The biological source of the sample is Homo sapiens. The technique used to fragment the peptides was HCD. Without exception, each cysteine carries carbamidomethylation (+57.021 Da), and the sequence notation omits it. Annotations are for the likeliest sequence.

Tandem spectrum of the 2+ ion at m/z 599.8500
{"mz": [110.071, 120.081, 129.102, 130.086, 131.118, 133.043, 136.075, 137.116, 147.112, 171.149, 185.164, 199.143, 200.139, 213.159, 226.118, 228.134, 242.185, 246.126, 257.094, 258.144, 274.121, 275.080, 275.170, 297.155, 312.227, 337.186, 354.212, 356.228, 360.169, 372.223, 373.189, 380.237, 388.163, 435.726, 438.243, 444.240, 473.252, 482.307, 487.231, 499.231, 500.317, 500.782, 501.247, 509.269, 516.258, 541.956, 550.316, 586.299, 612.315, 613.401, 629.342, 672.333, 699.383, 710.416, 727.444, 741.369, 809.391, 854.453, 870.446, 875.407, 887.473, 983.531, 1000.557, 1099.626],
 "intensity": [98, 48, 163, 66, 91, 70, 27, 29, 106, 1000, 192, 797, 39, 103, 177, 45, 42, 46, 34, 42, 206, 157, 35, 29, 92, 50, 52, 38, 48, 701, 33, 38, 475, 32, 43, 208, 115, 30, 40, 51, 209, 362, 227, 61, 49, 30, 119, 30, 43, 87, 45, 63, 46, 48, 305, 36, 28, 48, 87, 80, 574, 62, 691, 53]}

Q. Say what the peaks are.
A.
- 147.112: y1
- 275.170: y2
- 372.223: y3
- 500.317: y4
- 613.401: y5
- 727.444: y6
- 887.473: y7
- 444.240: y7(2+)
- 1000.557: y8
- 500.782: y8(2+)
- 1099.626: y9
- 550.316: y9(2+)
- 199.143: b2
- 312.227: b3
- 586.299: b5
- 699.383: b6
- 129.102: y1-H2O
- 130.086: y1-NH3
- 258.144: y2-NH3
- 354.212: y3-H2O
- 482.307: y4-H2O
- 710.416: y6-NH3
- 870.446: y7-NH3
- 435.726: y7-NH3(2+)
- 983.531: y8-NH3
- 171.149: a2
- 185.164: int VL-CO
- 200.139: int NL-CO
- 213.159: int VL
- 226.118: int PQ
- 228.134: int NL
- 242.185: int LK
- 246.126: int LC-CO
- 274.121: int LC
- 275.080: int CN
- 356.228: int NLK
- 373.189: int VLC
- 388.163: int LCN
- 487.231: int VLCN
- 501.247: int LCNL
- 516.258: int CNLK
- 133.043: imm(C(cam))

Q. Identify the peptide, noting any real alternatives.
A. VVLCNLKPQK [confident]

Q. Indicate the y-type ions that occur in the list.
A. y1, y2, y3, y4, y5, y6, y7, y8 and y9.

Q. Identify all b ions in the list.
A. b2, b3, b5 and b6.